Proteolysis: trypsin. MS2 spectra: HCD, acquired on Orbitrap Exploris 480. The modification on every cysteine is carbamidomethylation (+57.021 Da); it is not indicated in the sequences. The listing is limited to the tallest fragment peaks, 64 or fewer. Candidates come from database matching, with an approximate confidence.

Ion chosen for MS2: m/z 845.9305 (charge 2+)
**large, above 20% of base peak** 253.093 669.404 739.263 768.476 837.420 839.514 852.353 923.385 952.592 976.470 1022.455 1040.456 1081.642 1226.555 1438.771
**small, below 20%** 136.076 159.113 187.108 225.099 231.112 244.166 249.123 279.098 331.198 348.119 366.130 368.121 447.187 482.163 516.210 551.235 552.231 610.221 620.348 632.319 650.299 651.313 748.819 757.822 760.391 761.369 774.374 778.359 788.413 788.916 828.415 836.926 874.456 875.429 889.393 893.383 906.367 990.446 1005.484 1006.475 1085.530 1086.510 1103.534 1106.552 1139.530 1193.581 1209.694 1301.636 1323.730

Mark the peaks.
y6 = 669.404; y7 = 768.476; y8 = 839.514; y9 = 952.592; y10 = 1081.642; y11 = 1209.694; y12 = 1323.730; y13 = 1438.771; y14^2 = 788.413; b2 = 253.093; b3 = 368.121; b4 = 482.163; b5 = 610.221; b6 = 739.263; b7 = 852.353; b8 = 923.385; b9 = 1022.455; b8-NH3 = 906.367; a2 = 225.099; precursor-H2O^2 = 836.926; precursor-NH3^2 = 837.420; y14^2 13C = 788.916

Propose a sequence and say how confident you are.
DHDNQEIAVPVANLR, firm

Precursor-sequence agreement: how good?
Expected m/z 845.9290; deviation +1.8 ppm.